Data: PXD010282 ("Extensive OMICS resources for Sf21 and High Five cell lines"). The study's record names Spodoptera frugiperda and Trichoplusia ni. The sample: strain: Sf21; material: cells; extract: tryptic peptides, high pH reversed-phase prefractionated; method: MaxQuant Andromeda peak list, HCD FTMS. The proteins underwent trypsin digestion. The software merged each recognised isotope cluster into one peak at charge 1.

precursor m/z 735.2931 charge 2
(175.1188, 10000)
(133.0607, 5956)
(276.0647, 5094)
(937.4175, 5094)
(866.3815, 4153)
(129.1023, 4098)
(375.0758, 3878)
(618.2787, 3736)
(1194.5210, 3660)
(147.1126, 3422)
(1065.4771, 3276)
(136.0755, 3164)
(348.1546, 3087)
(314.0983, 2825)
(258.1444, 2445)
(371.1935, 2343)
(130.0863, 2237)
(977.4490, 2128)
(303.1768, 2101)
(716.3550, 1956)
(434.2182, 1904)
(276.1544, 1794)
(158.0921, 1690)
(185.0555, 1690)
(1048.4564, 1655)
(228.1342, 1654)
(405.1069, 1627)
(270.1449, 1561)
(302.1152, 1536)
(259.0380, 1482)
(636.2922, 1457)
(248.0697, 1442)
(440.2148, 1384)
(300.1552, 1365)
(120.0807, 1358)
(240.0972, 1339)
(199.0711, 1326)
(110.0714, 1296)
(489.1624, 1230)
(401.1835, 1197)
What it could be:
#1 DC(cam)EQAETWM(ox)GAR (fairly confident, 90%)
#2 DC(cam)EQAETW(ox)MGAR (doubtful, 5%)
Too few site-determining ions to place the modification firmly.
Calculated monoisotopic mass: 1468.5711 Da
Precursor mass error: +0.4 ppm
Intensity explained: 39%
Backbone bonds with an ion: 7 of 11
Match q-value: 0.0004
Protein: Spectrin alpha chain isoform X1 (LOC118262349, A0A9R0DVP7)
Observed mass: 1468.572 Da
Order taken from the database: D1-C2, E6-T7, W8-M9, G10-A11
Peak labels, assuming the first: 158.0921 -> y1-NH3 | 175.1188 -> y1 | 248.0697 -> a2 | 276.0647 -> b2 | 303.1768 -> y3 | 405.1069 -> b3 | 636.2922 -> y5 | 866.3815 -> y7 | 937.4175 -> y8 | 1048.4564 -> y9-NH3 | 1065.4771 -> y9 | 1194.5210 -> y10